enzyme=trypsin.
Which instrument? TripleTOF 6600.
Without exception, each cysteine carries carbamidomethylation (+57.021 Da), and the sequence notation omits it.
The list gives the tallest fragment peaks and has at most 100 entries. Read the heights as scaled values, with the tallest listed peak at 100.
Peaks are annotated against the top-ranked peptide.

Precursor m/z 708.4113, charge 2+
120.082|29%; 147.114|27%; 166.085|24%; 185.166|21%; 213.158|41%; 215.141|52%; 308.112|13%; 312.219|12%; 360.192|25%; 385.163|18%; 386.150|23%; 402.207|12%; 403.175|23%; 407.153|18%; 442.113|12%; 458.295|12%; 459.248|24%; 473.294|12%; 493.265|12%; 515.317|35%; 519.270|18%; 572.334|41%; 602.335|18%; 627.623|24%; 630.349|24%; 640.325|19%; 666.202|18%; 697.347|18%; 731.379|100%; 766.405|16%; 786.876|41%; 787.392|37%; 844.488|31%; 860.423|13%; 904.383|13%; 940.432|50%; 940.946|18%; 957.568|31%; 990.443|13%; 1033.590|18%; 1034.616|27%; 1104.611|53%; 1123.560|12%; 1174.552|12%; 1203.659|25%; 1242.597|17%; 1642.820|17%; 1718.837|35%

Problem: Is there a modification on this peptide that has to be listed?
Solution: Yes. Reportable: oxidation on M4.

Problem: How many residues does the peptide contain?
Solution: Peptide length = 13 residues.

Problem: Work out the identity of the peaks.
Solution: {"147.114": "y(1)", "458.295": "y(4)", "515.317": "y(5)", "630.349": "y(6)", "731.379": "y(7)", "844.488": "y(8)", "957.568": "y(9)", "1104.611": "y(10)", "1203.659": "y(11)", "602.335": "y(11)²⁺", "213.158": "b(2)", "185.166": "a(2)", "360.192": "int(VM[Oxidation]L)"}

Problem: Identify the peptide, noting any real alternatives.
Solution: LVVM[Oxidation]LLTDGPTIK
Confidence in the match: 99%

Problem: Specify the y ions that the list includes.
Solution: y1, y4, y5, y6, y7, y8, y9, y10 and y11.

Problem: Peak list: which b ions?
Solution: b2.